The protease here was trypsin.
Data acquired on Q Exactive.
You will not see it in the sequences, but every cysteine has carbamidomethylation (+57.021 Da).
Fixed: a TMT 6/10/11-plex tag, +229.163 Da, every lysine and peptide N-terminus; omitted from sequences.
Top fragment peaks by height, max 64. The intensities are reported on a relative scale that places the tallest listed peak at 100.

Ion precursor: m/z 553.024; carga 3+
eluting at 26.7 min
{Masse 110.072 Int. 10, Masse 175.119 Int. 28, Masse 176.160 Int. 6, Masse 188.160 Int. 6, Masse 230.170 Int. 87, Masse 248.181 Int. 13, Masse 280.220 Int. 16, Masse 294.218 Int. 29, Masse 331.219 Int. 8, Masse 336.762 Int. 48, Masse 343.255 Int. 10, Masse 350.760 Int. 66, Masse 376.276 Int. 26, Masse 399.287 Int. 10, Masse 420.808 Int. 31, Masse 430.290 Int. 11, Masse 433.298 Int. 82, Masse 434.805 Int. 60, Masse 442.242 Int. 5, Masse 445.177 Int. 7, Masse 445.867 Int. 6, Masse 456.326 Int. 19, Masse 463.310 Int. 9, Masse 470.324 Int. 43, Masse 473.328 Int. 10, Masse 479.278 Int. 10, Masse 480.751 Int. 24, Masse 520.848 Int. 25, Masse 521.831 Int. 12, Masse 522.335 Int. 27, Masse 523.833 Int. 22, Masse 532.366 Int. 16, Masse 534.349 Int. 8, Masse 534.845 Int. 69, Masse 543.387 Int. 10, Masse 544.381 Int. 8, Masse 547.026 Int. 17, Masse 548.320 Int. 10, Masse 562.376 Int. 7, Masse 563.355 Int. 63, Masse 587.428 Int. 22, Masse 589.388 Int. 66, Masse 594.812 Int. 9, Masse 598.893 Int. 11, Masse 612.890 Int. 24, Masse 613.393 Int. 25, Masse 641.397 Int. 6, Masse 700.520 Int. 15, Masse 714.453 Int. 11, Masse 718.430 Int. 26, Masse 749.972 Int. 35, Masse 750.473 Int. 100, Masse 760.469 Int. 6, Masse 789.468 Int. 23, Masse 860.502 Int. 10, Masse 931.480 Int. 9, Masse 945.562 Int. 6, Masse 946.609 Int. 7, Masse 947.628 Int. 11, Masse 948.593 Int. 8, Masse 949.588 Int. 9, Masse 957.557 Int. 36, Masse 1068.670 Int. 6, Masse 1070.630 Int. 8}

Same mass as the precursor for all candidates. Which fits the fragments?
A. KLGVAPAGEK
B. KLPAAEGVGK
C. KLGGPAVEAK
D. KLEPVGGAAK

KLPAAEGVGK, listed as B.

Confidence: almost certain
Peak assignments:
230.170 → intact tag
294.218 → b1 2+
350.760 → b2 2+
376.276 → y1
399.287 → b3 2+
433.298 → y2
434.805 → b4 2+
470.324 → b5 2+
479.278 → y8 2+
532.366 → y3
534.845 → b6 2+
547.026 → precursor-H2O 3+
563.355 → b7 2+
587.428 → b1
589.388 → y4
612.890 → b8 2+
613.393 → b8 2+ isotope
641.397 → b9 2+
718.430 → y5
789.468 → y6
860.502 → y7
957.557 → y8